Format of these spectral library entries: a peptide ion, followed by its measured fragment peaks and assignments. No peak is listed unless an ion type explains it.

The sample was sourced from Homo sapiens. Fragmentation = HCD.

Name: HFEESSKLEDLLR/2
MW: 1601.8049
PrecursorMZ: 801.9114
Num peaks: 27
102.055 3 imm(E)
110.072 100 imm(H)
120.081 39 imm(F)
158.093 3 y_1-NH3
175.120 24 y_1
199.181 4 int(LL-CO)
201.124 3 int(DL-CO)
227.177 3 int(LL)
229.120 2 int(DL)
249.124 6 int(FE-CO)
257.141 45 a_2
277.119 3 int(FE)
285.136 39 b_2
396.168 13 b_3-H2O
401.289 22 y_3
414.178 3 b_3
499.287 3 y_4-NH3
516.317 4 y_4
543.222 4 b_4
645.361 4 y_5
758.444 6 y_6
886.542 4 y_7
973.572 4 y_8
1060.604 10 y_9
1189.644 10 y_10
1318.694 14 y_11
1465.765 6 y_12
Estimated confidence: 0.99

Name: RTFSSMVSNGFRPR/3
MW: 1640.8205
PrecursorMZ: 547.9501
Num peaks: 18
120.082 14 imm(F)
157.110 8 y_1-H2O
175.121 27 y_1
272.173 28 y_2
541.949 31 parent-H2O^3+
542.278 100 parent-NH3^3+
561.280 10 b_5-H2O
579.292 24 b_5
615.334 15 y_5-NH3
632.360 9 y_5
685.841 10 b_12^2+
692.850 15 y_12^2+
710.332 48 b_6
729.387 13 y_6-NH3
743.370 34 y_13^2+
809.401 12 b_7
816.418 28 y_7-NH3
833.441 10 y_7
Estimated confidence: 0.99